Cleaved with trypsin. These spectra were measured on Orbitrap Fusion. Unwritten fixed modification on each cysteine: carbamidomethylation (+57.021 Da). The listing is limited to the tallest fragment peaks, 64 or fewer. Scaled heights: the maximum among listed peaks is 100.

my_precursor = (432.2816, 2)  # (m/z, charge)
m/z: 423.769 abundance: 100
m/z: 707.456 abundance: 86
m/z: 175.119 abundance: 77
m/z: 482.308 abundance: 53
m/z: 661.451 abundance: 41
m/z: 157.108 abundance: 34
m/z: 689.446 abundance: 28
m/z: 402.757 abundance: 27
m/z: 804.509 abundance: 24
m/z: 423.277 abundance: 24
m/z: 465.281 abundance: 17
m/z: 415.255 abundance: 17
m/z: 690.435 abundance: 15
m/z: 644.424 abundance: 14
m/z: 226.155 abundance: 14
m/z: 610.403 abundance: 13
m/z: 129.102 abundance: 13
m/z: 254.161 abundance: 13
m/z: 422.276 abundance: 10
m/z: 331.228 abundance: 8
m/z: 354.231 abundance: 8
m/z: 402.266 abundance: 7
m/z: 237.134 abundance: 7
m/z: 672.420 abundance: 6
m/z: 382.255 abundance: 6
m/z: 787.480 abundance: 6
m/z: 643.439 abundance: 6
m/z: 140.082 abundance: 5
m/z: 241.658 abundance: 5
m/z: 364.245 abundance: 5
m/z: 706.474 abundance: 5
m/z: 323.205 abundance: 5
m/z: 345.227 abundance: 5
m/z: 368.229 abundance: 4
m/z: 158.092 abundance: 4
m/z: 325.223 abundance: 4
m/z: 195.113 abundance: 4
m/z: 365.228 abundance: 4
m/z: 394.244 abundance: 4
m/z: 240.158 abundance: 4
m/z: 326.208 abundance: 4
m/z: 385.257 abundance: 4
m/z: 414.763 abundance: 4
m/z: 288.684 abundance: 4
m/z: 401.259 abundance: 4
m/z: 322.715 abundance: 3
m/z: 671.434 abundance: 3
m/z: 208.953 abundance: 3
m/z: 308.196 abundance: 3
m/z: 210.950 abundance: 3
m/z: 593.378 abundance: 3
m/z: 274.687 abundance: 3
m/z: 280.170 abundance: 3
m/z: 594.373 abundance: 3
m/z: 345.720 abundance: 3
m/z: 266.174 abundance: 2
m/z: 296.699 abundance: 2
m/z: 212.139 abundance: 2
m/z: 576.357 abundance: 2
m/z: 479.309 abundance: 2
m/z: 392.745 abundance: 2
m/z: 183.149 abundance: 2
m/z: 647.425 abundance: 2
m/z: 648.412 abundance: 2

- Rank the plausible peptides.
  RPKPPLR, 99%

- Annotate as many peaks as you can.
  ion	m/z
y1-H2O	157.108
y1-NH3	158.092
y1	175.119
internal PP	195.113
internal PK	226.155
b2-NH3	237.134
b4++	240.158
y4++	241.658
b2	254.161
b5-NH3++	280.170
b5++	288.684
internal PPL	308.196
internal PKP	323.205
b6++	345.227
y6-NH3++	345.720
y6++	354.231
b3-H2O	364.245
b3-NH3	365.228
y3-NH3	368.229
b3	382.255
y3	385.257
precursor-H2O++	423.277
precursor-NH3++	423.769
y4-NH3	465.281
b4	479.309
y4	482.308
b5	576.357
y5-NH3	593.378
y5	610.403
a6	661.451
b6-H2O	671.434
b6-NH3	672.420
b6	689.446
y6-NH3	690.435
y6	707.456